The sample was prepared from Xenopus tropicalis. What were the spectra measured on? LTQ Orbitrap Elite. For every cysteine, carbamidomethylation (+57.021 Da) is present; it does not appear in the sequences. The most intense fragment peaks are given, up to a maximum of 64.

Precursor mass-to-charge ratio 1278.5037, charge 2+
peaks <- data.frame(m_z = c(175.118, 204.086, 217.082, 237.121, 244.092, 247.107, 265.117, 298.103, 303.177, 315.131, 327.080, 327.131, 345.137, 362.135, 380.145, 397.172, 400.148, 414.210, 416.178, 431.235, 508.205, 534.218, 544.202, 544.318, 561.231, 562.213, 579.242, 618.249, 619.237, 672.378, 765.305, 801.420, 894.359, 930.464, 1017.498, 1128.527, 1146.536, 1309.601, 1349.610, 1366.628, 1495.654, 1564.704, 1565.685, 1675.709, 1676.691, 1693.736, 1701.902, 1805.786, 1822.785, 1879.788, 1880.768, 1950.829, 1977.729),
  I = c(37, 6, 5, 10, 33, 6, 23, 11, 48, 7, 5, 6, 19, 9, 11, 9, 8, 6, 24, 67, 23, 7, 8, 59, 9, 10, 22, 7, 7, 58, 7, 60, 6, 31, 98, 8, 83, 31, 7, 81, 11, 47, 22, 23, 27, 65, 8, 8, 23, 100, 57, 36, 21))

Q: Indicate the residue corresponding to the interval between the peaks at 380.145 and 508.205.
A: The spacing of 128.060 matches glutamine (Q), whose residue mass is 128.059.

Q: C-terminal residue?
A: Arginine (R).

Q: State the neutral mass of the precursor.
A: Taking the proton mass 1.00728 off the m/z and then multiplying by 2 gives 2554.993 Da.

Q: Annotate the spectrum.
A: {"y1 +R": 175.118, "y2 +Q": 303.177, "y3 +Q": 431.235, "y4 +L": 544.318, "y5 +Q": 672.378, "y6 +E": 801.420, "y7 +E": 930.464, "y8 +S": 1017.498, "y9 +E": 1146.536, "y10 +Y": 1309.601, "y11 +G": 1366.628, "y12 +E": 1495.654, "b2 +YT": 265.117, "b3 +D": 380.145, "b4 +Q": 508.205, "b5 +A": 579.242, "b7 +GE": 765.305, "b8 +E": 894.359, "y3-NH3": 414.210, "y9-H2O": 1128.527, "y11-NH3": 1349.610, "y13-H3PO4": 1564.704, "y14-H3PO4": 1693.736, "y15-H3PO4": 1822.785, "y16-H3PO4": 1879.788, "y17-H3PO4": 1950.829, "b2-H2O": 247.107, "b3-H2O": 362.135, "b5-H2O": 561.231, "b5-NH3": 562.213, "b6-H2O": 618.249, "b6-NH3": 619.237, "a2": 237.121, "internal TD": 217.082, "internal DQ": 244.092, "internal DQA": 315.131, "internal TDQ-H2O": 327.131, "internal TDQ": 345.137, "internal TDQA": 416.178, "y13-H3PO4 13C": 1565.685, "y16-H3PO4 13C": 1880.768}

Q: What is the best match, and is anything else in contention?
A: {"YTDQAGEES(ph)EGYESEEQLQQR": 0.99}

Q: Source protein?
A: Ubiquinone biosynthesis protein COQ9, mitochondrial (coq9, Q5RJV0), residues 81 to 101.

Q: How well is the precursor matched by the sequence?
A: Theoretical m/z 1278.5059; mass error -1.7 ppm.